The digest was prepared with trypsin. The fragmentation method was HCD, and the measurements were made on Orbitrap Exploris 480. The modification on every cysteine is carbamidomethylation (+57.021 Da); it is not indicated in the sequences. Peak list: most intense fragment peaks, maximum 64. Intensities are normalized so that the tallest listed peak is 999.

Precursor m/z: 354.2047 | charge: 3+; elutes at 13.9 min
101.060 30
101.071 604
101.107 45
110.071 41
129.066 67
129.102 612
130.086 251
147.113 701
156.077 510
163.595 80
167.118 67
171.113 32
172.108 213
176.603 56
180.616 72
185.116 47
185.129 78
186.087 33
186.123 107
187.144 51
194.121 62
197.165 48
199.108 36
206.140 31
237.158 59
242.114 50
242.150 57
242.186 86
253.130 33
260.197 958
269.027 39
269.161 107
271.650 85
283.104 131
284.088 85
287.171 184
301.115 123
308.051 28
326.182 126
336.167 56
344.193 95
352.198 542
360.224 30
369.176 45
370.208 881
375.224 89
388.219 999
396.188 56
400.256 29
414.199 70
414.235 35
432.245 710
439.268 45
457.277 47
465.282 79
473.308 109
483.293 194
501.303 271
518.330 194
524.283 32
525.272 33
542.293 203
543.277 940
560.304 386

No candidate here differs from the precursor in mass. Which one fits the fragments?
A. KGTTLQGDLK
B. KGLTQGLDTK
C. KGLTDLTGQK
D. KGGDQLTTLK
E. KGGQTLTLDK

Option A, KGTTLQGDLK.

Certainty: almost certain
Peaks accounted for: 147.113 [y1]; 260.197 [y2]; 375.224 [y3]; 432.245 [y4]; 560.304 [y5]; 186.123 [b2]; 287.171 [b3]; 388.219 [b4]; 501.303 [b5]; 129.102 [y1-H2O]; 130.086 [y1-NH3]; 242.186 [y2-H2O]; 414.235 [y4-H2O]; 542.293 [y5-H2O]; 543.277 [y5-NH3]; 271.650 [y5-H2O(2+)]; 269.161 [b3-H2O]; 370.208 [b4-H2O]; 483.293 [b5-H2O]; 242.150 [b5-H2O(2+)]; 101.107 [a1]; 360.224 [a4]; 473.308 [a5]; 186.087 [internal QG]; 301.115 [internal QGD]; 414.199 [internal LQGD]; 101.071 [Q immonium]